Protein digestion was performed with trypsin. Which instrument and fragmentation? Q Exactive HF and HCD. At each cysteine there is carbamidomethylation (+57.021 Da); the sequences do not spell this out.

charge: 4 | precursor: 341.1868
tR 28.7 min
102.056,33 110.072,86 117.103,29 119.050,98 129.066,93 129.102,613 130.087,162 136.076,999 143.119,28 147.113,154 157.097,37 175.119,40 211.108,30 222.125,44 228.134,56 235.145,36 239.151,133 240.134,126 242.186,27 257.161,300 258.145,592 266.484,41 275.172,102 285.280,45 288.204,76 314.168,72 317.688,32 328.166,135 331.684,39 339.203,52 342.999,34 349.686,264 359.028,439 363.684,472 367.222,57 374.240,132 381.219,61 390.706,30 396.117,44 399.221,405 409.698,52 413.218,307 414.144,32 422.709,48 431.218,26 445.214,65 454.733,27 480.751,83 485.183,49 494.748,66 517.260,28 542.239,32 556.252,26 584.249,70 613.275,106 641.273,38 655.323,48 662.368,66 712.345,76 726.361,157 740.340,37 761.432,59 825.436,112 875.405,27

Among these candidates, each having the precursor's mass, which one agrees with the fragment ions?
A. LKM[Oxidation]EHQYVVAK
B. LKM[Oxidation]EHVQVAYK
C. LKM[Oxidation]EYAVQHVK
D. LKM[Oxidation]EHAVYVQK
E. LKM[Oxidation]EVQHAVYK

D, peptide LKM[Oxidation]EHAVYVQK.

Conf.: 99%
Fragment annotation:
| m/z | ion |
|---|---|
| 102.06 | imm E |
| 110.07 | imm H |
| 129.10 | y1-H2O |
| 130.09 | y1-NH3 |
| 136.08 | imm Y |
| 147.11 | y1 |
| 228.13 | VQ internal |
| 242.19 | b2 |
| 257.16 | y2-H2O |
| 258.15 | y2-NH3 |
| 275.17 | y2 |
| 328.17 | b5++ |
| 363.68 | b6++ |
| 374.24 | y3 |
| 413.22 | b7++ |
| 414.14 | M[Oxidation]EH internal |
| 485.18 | M[Oxidation]EHA internal |
| 494.75 | b8++ |
| 542.24 | KM[Oxidation]EH internal |
| 655.32 | b5 |
| 726.36 | b6 |
| 761.43 | b7-CH4SO |
| 825.44 | b7 |